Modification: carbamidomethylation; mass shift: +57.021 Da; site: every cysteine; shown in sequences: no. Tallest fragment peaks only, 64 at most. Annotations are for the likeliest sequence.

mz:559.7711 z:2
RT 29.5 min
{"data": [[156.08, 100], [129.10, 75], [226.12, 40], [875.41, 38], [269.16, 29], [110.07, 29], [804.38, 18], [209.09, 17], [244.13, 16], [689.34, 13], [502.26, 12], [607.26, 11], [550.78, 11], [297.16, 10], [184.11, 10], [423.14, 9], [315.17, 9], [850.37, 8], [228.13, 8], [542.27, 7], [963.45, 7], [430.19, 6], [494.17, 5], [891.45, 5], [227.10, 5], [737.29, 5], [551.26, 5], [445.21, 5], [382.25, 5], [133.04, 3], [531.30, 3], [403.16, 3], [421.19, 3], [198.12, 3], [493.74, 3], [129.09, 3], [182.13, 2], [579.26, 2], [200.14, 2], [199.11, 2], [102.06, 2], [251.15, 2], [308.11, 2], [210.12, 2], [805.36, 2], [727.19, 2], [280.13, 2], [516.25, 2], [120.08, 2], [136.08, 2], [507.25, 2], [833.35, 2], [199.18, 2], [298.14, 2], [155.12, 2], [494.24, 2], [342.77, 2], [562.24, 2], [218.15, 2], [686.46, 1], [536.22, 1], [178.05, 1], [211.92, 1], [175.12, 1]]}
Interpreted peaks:
156.08  y1 +H
269.16  y2 +I
382.25  y3 +I
542.27  y4 +C
689.34  y5 +F
804.38  y6 +D
875.41  y7 +A
502.26  y8^2 +K
244.13  b2 +DK
315.17  b3 +A
430.19  b4 +D
737.29  b6 +FC
850.37  b7 +I
963.45  b8 +I
251.15  y2-H2O
493.74  y8-NH3^2
226.12  b2-H2O
227.10  b2-NH3
297.16  b3-H2O
298.14  b3-NH3
280.13  b5-H2O^2
833.35  b7-NH3
551.26  precursor-NH3^2
200.14  internal KA
308.11  internal FC
421.19  internal FCI
423.14  internal DFC
494.17  internal ADFC
110.07  imm. H
120.08  imm. F
133.04  imm. C(cam)
Candidates, best first:
* DKADFCIIH - secure
Theoretical neutral mass: 1117.5226 Da | Error: +4.5 ppm | Cleavages seen: 8 of 8 | Precursor neutral mass: 1117.528 Da | Residues whose order the peaks leave open: none

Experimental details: Organism of origin: Homo sapiens. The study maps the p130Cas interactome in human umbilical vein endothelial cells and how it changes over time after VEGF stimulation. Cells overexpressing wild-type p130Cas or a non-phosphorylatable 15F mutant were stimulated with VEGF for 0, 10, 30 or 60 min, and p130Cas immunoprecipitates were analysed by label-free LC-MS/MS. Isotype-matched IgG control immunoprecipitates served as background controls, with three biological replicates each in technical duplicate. Conditions of this sample: strain: HUVEC; material: endothelial cell lysate immunoprecipitate; treatment: untreated; time: 0 min; extract: control IP (mouse IgG); method: nanoLC-MS/MS Q Exactive, label-free DDA. Precursors were fragmented using HCD.